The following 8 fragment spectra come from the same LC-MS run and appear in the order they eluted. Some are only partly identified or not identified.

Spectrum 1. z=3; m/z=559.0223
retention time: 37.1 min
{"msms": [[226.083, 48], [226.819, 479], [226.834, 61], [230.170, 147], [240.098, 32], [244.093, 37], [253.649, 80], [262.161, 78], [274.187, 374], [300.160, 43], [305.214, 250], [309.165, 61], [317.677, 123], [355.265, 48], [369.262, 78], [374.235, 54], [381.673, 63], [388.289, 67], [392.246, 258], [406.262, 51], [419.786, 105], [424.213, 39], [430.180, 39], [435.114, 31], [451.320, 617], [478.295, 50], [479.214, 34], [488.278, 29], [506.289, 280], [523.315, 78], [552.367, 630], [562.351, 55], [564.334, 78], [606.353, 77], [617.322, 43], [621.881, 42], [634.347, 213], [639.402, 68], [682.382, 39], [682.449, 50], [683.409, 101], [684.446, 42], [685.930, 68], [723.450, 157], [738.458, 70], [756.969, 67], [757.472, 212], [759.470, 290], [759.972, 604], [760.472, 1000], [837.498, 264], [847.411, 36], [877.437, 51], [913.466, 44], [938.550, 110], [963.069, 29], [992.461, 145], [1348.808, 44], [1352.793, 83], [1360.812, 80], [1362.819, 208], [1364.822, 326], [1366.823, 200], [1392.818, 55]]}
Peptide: [+304.2071]-K[+304.2071]TPTSTK[+304.2071] (medium)
Observed mass: 1674.045 Da
Assignments:
  305.214 intact tag
  369.262 b1²⁺
  419.786 b2²⁺
  451.320 y1
  552.367 y2
  562.351 b5²⁺
  639.402 y3
  837.498 y5
  938.550 y6
Likely co-fragmented peptide: [+304.2071]-SNQQDDMTK[+304.2071], charge 3, m/z 558.96; its peaks: b2 506.289, b3 634.347, y3 683.409, b5 877.437, y5 913.466, b6 992.461

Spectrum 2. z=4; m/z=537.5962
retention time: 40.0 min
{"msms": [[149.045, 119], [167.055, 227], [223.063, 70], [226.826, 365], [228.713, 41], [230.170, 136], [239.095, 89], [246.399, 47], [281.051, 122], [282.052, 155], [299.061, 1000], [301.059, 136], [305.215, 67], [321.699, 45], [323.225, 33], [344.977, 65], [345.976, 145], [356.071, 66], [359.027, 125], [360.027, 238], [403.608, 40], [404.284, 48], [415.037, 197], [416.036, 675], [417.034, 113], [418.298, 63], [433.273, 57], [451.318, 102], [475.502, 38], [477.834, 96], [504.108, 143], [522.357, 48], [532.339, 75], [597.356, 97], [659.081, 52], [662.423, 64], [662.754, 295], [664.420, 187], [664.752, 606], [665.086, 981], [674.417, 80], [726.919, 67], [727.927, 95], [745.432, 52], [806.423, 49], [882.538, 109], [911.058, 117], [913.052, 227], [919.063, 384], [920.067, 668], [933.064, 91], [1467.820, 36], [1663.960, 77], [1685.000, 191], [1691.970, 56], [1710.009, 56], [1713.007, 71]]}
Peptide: [+304.2071]-QVNK[+304.2071]DK[+304.2071]AK[+304.2071] (medium)
Observed mass: 2146.356 Da
Assignments:
  305.215 intact tag
  433.273 b1
  451.318 y1
  477.834 y3²⁺
  522.357 y2
  532.339 b2
  597.356 b5²⁺

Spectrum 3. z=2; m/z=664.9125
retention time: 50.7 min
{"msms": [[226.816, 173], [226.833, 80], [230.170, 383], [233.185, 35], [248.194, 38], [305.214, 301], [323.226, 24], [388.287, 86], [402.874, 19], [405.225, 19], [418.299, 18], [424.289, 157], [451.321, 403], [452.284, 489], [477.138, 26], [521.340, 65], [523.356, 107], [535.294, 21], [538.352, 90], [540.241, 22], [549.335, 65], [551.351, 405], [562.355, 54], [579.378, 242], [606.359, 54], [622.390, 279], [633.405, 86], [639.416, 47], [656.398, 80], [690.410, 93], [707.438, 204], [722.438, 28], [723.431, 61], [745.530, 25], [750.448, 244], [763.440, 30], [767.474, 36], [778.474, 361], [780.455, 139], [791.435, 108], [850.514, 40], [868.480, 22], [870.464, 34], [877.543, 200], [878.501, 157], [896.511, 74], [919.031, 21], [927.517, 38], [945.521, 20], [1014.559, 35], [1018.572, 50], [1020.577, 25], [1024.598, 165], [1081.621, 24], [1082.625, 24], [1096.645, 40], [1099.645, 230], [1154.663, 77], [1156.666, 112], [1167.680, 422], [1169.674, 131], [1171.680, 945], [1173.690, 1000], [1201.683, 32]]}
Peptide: no confident match
Observed mass: 1327.810 Da

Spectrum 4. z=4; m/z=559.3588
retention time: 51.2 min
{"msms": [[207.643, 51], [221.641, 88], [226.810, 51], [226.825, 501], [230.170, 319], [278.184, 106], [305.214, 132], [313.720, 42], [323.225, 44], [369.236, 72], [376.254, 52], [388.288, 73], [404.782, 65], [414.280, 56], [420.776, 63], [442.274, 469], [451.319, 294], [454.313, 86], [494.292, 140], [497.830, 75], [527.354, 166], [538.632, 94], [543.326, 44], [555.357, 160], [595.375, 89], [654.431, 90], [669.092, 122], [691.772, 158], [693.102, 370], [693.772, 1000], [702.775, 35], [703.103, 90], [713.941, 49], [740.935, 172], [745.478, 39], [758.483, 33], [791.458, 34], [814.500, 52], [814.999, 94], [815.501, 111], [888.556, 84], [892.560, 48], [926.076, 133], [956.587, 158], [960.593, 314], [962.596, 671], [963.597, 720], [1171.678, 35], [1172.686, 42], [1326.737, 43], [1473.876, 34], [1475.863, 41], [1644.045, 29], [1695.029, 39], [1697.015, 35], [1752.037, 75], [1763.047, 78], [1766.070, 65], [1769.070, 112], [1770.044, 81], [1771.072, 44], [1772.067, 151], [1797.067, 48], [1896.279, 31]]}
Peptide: none found
Observed mass: 2233.406 Da

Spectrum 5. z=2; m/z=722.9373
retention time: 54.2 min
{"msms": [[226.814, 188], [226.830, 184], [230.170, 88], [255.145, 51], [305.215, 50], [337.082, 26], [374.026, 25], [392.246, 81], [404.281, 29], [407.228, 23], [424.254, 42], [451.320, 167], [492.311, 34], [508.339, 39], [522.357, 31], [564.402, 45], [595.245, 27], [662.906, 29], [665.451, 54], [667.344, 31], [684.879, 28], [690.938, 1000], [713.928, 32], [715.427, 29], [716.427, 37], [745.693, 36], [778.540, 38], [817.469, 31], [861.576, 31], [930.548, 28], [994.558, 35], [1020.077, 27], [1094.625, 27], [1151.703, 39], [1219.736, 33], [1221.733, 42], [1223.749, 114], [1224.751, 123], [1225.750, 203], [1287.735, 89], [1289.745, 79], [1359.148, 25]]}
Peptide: [+304.2071]-SQM[+15.9949]ITLK[+304.2071] (high)
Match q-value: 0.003; Observed mass: 1443.860 Da
Assignments:
  305.215 intact tag
  392.246 b1
  451.320 y1
  492.311 a2
  564.402 y2
  665.451 y3
  667.344 b3
  690.938 parent-CH4SO²⁺
  713.928 parent-H2O²⁺
  716.427 b4-CH4SO
  778.540 y4
  817.469 b5-CH4SO
  861.576 y5-CH4SO
  994.558 b6

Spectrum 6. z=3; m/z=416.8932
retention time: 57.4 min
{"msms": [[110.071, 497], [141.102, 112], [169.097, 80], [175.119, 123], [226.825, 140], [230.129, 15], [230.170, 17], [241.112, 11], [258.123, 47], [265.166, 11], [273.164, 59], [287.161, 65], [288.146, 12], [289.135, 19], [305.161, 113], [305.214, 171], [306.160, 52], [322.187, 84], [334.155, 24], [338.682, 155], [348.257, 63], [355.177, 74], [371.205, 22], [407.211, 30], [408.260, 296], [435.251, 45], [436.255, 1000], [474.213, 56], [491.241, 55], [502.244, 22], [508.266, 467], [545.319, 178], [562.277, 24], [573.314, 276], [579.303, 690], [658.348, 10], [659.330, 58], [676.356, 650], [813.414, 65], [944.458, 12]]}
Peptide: [+304.2071]-MHPAWFR (high)
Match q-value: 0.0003; Observed mass: 1247.658 Da
Assignments:
  110.071 imm H
  141.102 internal PA-CO
  169.097 internal PA
  175.119 y1
  230.129 internal AW-CO
  258.123 internal AW
  287.161 b2²⁺
  305.161 y2-NH3
  305.214 intact tag
  306.160 internal WF-CO
  322.187 y2
  334.155 internal WF
  338.682 y5²⁺
  355.177 internal PAW
  371.205 b4²⁺
  407.211 y6²⁺
  408.260 a1
  436.255 b1
  491.241 y3-NH3
  502.244 internal PAWF
  508.266 y3
  545.319 a2
  562.277 y4-NH3
  573.314 b2
  579.303 y4
  659.330 y5-NH3
  676.356 y5
  813.414 y6

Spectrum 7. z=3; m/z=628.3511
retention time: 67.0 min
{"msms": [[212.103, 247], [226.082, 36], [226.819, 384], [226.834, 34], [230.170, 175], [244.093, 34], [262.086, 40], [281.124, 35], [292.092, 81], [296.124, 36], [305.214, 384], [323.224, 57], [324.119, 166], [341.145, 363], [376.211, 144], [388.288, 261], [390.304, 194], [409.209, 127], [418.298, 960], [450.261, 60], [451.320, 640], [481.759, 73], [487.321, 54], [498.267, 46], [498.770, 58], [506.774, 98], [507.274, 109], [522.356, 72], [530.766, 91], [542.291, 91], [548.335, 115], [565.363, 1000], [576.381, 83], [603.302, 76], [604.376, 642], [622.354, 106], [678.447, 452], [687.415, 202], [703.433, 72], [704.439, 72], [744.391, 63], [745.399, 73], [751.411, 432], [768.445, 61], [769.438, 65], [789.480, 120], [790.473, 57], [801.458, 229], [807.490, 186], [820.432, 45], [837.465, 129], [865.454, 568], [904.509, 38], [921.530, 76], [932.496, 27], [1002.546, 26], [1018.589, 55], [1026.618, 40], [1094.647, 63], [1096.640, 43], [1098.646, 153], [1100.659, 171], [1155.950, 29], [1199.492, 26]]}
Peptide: [+304.2071]-IWM[+15.9949]NPNELNK[+304.2071] (high)
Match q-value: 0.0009; Observed mass: 1882.031 Da
Assignments:
  212.103 internal NP
  226.082 internal NE-H2O
  244.093 internal NE
  262.086 internal M[+15.9949]N
  305.214 intact tag
  341.145 internal PNE
  390.304 a1
  418.298 b1
  451.320 y1
  548.335 y2-NH3
  565.363 y2
  576.381 a2
  604.376 b2
  678.447 y3
  687.415 b3-CH4SO
  751.411 b3
  789.480 y4-H2O
  801.458 b4-CH4SO
  807.490 y4
  837.465 a4
  865.454 b4
  904.509 y5-NH3
  921.530 y5
  1018.589 y6

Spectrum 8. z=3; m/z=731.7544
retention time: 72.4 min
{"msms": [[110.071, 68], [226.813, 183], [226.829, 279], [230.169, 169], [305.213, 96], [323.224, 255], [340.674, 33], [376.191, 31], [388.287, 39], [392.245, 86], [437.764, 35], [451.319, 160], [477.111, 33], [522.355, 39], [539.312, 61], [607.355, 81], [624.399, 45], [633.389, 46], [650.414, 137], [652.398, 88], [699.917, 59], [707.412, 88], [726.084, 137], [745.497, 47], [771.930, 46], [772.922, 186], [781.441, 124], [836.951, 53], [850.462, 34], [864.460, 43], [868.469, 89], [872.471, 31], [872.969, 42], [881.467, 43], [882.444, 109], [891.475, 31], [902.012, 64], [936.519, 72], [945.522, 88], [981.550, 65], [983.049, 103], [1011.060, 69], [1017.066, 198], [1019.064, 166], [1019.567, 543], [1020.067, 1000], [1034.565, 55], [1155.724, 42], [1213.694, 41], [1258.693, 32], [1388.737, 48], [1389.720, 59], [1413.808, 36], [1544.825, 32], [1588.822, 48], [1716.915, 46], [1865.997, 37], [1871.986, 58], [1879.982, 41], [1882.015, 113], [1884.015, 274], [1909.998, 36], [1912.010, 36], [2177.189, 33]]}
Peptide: [+304.2071]-SFLQALDDHGQLLK[+304.2071] (low)
Observed mass: 2192.241 Da
Assignments:
  110.071 imm H
  305.213 intact tag
  392.245 b1
  451.319 y1
  539.312 b2
  624.399 a3
  652.398 b3
  707.412 y10²⁺
  726.084 parent-NH3³⁺
  1388.737 b10
  1413.808 y10

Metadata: Protein cleavage by trypsin. Acquisition was done on Orbitrap Fusion Lumos.